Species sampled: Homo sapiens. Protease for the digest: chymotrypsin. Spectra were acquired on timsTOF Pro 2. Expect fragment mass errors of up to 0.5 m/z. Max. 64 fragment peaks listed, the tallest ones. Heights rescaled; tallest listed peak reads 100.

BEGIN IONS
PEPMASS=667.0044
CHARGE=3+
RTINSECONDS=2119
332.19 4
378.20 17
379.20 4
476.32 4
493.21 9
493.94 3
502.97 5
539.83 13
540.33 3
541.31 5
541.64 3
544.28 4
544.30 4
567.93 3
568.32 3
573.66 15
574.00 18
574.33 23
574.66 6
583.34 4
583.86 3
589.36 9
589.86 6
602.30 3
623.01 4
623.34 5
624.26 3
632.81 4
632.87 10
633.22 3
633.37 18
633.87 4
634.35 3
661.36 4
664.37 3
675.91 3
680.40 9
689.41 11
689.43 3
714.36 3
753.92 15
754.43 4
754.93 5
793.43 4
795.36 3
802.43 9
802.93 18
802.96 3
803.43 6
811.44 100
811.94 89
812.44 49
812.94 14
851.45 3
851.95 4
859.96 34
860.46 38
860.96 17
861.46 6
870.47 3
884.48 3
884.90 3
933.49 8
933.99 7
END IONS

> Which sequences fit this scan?
KSFIKDYPVVSIEDPFD (very strong, 99%)

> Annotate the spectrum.
| m/z | ion |
|---|---|
| 811.44 | b14(2+) |
| 859.96 | b15(2+) |
| 574.00 | b15(3+) |
| 378.20 | y3 |
| 539.83 | b9(2+) |
| 689.41 | b12(2+) |
| 632.87 | b11(2+) |
| 680.40 | b12-H2O(2+) |
| 589.36 | b10(2+) |
| 802.43 | b14-H2O(2+) |
| 493.21 | y4 |
| 933.49 | b16(2+) |
| 476.32 | b4 |
| 379.20 | y3 isotope |

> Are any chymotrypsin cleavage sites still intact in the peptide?
2, on the C-terminal side of F3 and F16.